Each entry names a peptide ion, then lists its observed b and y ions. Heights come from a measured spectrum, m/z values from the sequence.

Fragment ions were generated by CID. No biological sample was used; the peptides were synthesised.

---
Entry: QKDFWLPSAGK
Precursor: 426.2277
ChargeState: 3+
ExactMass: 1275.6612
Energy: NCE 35
data:
  459.256: 100  # y(5)
  409.713: 83  # b(6)++
  230.132: 38  # y(5)++
  818.420: 10  # b(6)
  353.171: 9  # b(5)++
  572.340: 7  # y(6)
  286.674: 5  # y(6)++
  362.203: 4  # y(4)
  705.336: 4  # b(5)
  275.171: 1  # y(3)
  379.713: 1  # y(7)++
  501.756: 1  # b(8)++
  129.084: 1  # b(2)++
  519.256: 1  # b(4)
  372.188: 1  # b(3)
  453.248: 1  # y(8)++
  204.134: 1  # y(2)
  537.274: 1  # b(9)++
  758.420: 1  # y(7)
  147.113: 1  # y(1)
  510.761: 1  # y(9)++
  257.161: 1  # b(2)
  186.598: 1  # b(3)++

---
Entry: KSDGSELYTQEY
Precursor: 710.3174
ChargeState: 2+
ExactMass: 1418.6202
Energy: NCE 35
data:
  619.780: 100  # b(11)++
  880.405: 83  # b(8)
  1109.511: 44  # b(10)
  540.230: 39  # y(4)
  981.452: 29  # b(9)
  717.341: 19  # b(7)
  604.257: 18  # b(6)
  1238.554: 15  # b(11)
  439.182: 12  # y(3)
  359.174: 12  # b(7)++
  311.124: 12  # y(2)
  816.377: 11  # y(6)
  555.259: 10  # b(10)++
  475.215: 5  # b(5)
  945.420: 4  # y(7)
  703.293: 3  # y(5)
  331.161: 2  # b(3)
  491.230: 2  # b(9)++
  388.183: 1  # b(4)
  1089.474: 1  # y(9)
  1032.452: 1  # y(8)
  1204.500: 1  # y(10)
  216.134: 1  # b(2)

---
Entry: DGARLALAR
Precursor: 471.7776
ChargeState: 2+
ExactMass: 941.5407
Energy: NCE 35
data:
  414.264: 100  # y(8)++
  768.436: 4  # b(8)
  543.361: 3  # y(5)
  175.119: 2  # y(1)
  697.399: 2  # b(7)
  430.277: 2  # y(4)
  359.240: 1  # y(3)
  246.156: 1  # y(2)
  400.194: 1  # b(4)
  385.753: 1  # y(7)++
  584.315: 1  # b(6)
  244.093: 1  # b(3)
  384.722: 1  # b(8)++
  173.056: 1  # b(2)
  513.278: 1  # b(5)
  350.235: 1  # y(6)++
  827.521: 1  # y(8)
  257.143: 1  # b(5)++
  272.184: 1  # y(5)++
  292.661: 1  # b(6)++
  699.462: 1  # y(6)
  770.500: 1  # y(7)

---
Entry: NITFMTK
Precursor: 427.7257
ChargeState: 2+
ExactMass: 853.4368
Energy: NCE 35
data:
  627.317: 100  # y(5)
  228.134: 29  # b(2)
  526.269: 5  # y(4)
  370.704: 2  # y(6)++
  329.182: 2  # b(3)
  379.201: 1  # y(3)
  708.339: 1  # b(6)
  248.160: 1  # y(2)
  740.401: 1  # y(6)
  147.113: 1  # y(1)
  607.291: 1  # b(5)
  314.162: 1  # y(5)++
  476.250: 1  # b(4)

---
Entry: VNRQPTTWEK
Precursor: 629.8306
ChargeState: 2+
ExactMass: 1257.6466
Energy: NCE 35
data:
  1112.548: 100  # b(9)
  983.506: 73  # b(8)
  761.383: 51  # y(6)
  498.278: 43  # b(4)
  797.426: 35  # b(7)
  462.235: 32  # y(3)
  563.282: 30  # y(4)
  580.296: 22  # y(9)++
  696.379: 22  # b(6)
  370.220: 21  # b(3)
  276.155: 17  # y(2)
  523.275: 10  # y(8)++
  556.778: 8  # b(9)++
  664.330: 7  # y(5)
  889.441: 6  # y(7)
  595.331: 6  # b(5)
  399.217: 6  # b(7)++
  1045.542: 5  # y(8)
  492.257: 4  # b(8)++
  214.119: 2  # b(2)
  445.224: 2  # y(7)++
  332.669: 2  # y(5)++
  348.693: 1  # b(6)++
  298.169: 1  # b(5)++
  1159.585: 1  # y(9)

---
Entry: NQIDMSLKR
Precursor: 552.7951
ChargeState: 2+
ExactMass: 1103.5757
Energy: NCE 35
data:
  862.482: 100  # y(7)
  749.397: 90  # y(6)
  634.370: 52  # y(5)
  243.109: 45  # b(2)
  356.193: 24  # b(3)
  495.774: 20  # y(8)++
  471.220: 20  # b(4)
  503.330: 17  # y(4)
  431.744: 14  # y(7)++
  416.298: 11  # y(3)
  175.119: 8  # y(1)
  802.376: 5  # b(7)
  303.214: 5  # y(2)
  930.471: 3  # b(8)
  689.292: 3  # b(6)
  602.260: 2  # b(5)
  375.202: 2  # y(6)++
  465.739: 1  # b(8)++
  317.689: 1  # y(5)++
  990.540: 1  # y(8)
  252.169: 1  # y(4)++

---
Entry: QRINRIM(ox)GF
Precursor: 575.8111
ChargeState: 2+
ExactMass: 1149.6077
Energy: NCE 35
data:
  377.189: 100  # y(6)++
  493.272: 60  # b(8)++
  866.455: 42  # y(7)
  512.294: 31  # b(4)
  334.701: 26  # b(5)++
  285.167: 20  # b(2)
  464.761: 17  # b(7)++
  370.143: 16  # y(3)
  391.243: 16  # b(6)++
  223.108: 16  # y(2)
  483.227: 15  # y(4)
  753.371: 14  # y(6)
  511.782: 13  # y(8)++
  166.086: 7  # y(1)
  639.328: 7  # y(5)
  668.395: 6  # b(5)
  398.251: 4  # b(3)
  433.731: 3  # y(7)++
  781.479: 2  # b(6)
  985.536: 2  # b(8)
  1022.556: 1  # y(8)
  928.515: 1  # b(7)

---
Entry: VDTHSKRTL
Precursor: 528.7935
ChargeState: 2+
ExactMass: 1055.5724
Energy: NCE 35
data:
  421.746: 100  # y(7)++
  604.378: 28  # y(5)
  412.722: 18  # b(7)++
  371.222: 14  # y(6)++
  517.346: 11  # y(4)
  479.259: 10  # y(8)++
  453.209: 7  # b(4)
  389.251: 6  # y(3)
  842.484: 3  # y(7)
  668.336: 2  # b(6)
  233.150: 2  # y(2)
  540.241: 2  # b(5)
  741.437: 2  # y(6)
  316.150: 2  # b(3)
  463.246: 1  # b(8)++
  215.103: 1  # b(2)
  957.511: 1  # y(8)
  824.437: 1  # b(7)

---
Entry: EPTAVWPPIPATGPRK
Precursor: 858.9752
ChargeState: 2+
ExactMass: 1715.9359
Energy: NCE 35
data:
  1033.615: 100  # y(10)
  1219.695: 28  # y(11)
  684.335: 19  # b(6)
  726.426: 18  # y(7)
  794.454: 18  # y(15)++
  936.562: 7  # y(9)
  498.256: 7  # b(5)
  610.351: 7  # y(11)++
  517.311: 7  # y(10)++
  1318.763: 6  # y(12)
  991.525: 5  # b(9)
  1317.684: 4  # b(13)
  558.336: 3  # y(5)
  745.928: 3  # y(14)++
  659.885: 3  # y(12)++
  781.388: 2  # b(7)
  695.404: 2  # y(13)++
  399.187: 2  # b(4)
  785.922: 2  # b(15)++
  629.373: 1  # y(6)
  1159.615: 1  # b(11)
  457.288: 1  # y(4)
  400.267: 1  # y(3)
  839.510: 1  # y(8)
  1570.838: 1  # b(15)
  468.785: 1  # y(9)++
  1260.662: 1  # b(12)
  1587.901: 1  # y(15)
  303.214: 1  # y(2)
  1490.848: 1  # y(14)
  328.150: 1  # b(3)
  420.259: 1  # y(8)++
  878.441: 1  # b(8)
  1389.800: 1  # y(13)

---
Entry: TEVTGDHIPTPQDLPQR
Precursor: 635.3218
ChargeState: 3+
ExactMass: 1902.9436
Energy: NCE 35
data:
  837.434: 100  # y(15)++
  787.900: 50  # y(14)++
  427.206: 38  # b(8)++
  427.230: 38  # y(7)++
  853.405: 23  # b(8)
  853.453: 23  # y(7)
  1051.505: 23  # b(10)
  1051.553: 23  # y(9)
  526.256: 21  # b(10)++
  526.280: 21  # y(9)++
  231.098: 16  # b(2)
  737.376: 14  # y(13)++
  400.230: 12  # y(3)
  513.314: 10  # y(4)
  752.868: 8  # b(14)++
  628.341: 8  # y(5)
  696.326: 7  # b(13)++
  330.166: 5  # b(3)
  756.400: 4  # y(6)
  431.214: 3  # b(4)
  708.865: 2  # y(12)++
  740.321: 2  # b(7)
  603.262: 1  # b(6)
  954.500: 1  # y(8)
  865.423: 1  # b(16)++
  574.783: 1  # b(11)++
  901.955: 1  # y(16)++
  475.733: 1  # b(9)++
  950.458: 1  # b(9)
  488.235: 1  # b(5)
  801.394: 1  # b(15)++
  651.352: 1  # y(11)++
  477.754: 1  # y(8)++
  370.664: 1  # b(7)++
  314.674: 1  # y(5)++
  1164.637: 1  # y(10)
  378.704: 1  # y(6)++
  303.178: 1  # y(2)
  200.619: 1  # y(3)++
  638.812: 1  # b(12)++
  257.161: 1  # y(4)++
  1504.728: 1  # b(14)
  1391.644: 1  # b(13)
  1276.617: 1  # b(12)
  1148.558: 1  # b(11)

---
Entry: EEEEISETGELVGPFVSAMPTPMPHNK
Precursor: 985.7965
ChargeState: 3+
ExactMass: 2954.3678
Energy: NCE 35
data:
  805.895: 100  # y(15)++
  921.461: 22  # y(8)
  777.384: 17  # y(14)++
  1345.601: 16  # b(12)
  723.361: 10  # y(6)
  630.262: 10  # b(5)
  1210.571: 9  # y(11)
  1246.532: 7  # b(11)
  947.384: 7  # b(8)
  1052.502: 6  # y(9)
  605.789: 6  # y(11)++
  495.267: 6  # y(4)
  526.754: 5  # y(9)++
  846.336: 5  # b(7)
  461.234: 4  # y(8)++
  717.294: 4  # b(6)
  1133.448: 3  # b(10)
  517.178: 3  # b(4)
  1309.639: 3  # y(12)
  1402.622: 3  # b(13)
  824.408: 3  # y(7)
  1610.782: 3  # y(15)
  388.135: 2  # b(3)
  1123.539: 2  # y(10)
  1745.812: 2  # b(16)
  655.323: 1  # y(12)++
  1004.405: 1  # b(9)
  1553.760: 1  # y(14)
  1709.850: 1  # y(16)
  362.184: 1  # y(6)++
  626.308: 1  # y(5)
  728.857: 1  # y(13)++
  1903.881: 1  # b(18)
  398.215: 1  # y(3)
  1499.675: 1  # b(14)
  1832.844: 1  # b(17)
  1456.708: 1  # y(13)
  562.273: 1  # y(10)++

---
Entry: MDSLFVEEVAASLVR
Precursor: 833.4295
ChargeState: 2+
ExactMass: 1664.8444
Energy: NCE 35
data:
  545.341: 100  # y(5)
  474.303: 93  # y(4)
  973.531: 93  # y(9)
  1072.600: 81  # y(10)
  616.378: 78  # y(6)
  1219.668: 48  # y(11)
  1121.518: 48  # b(10)
  1192.555: 47  # b(11)
  844.489: 37  # y(8)
  715.446: 34  # y(7)
  1050.481: 32  # b(9)
  693.328: 24  # b(6)
  387.271: 23  # y(3)
  1279.588: 19  # b(12)
  594.259: 17  # b(5)
  951.413: 17  # b(8)
  822.370: 16  # b(7)
  1491.740: 13  # b(14)
  610.338: 13  # y(11)++
  447.191: 8  # b(4)
  274.187: 7  # y(2)
  710.396: 5  # y(13)++
  334.107: 5  # b(3)
  767.909: 4  # y(14)++
  1392.672: 3  # b(13)
  1332.752: 3  # y(12)
  1419.784: 3  # y(13)
  247.075: 1  # b(2)
  358.227: 1  # y(7)++
  487.269: 1  # y(9)++
  1534.811: 1  # y(14)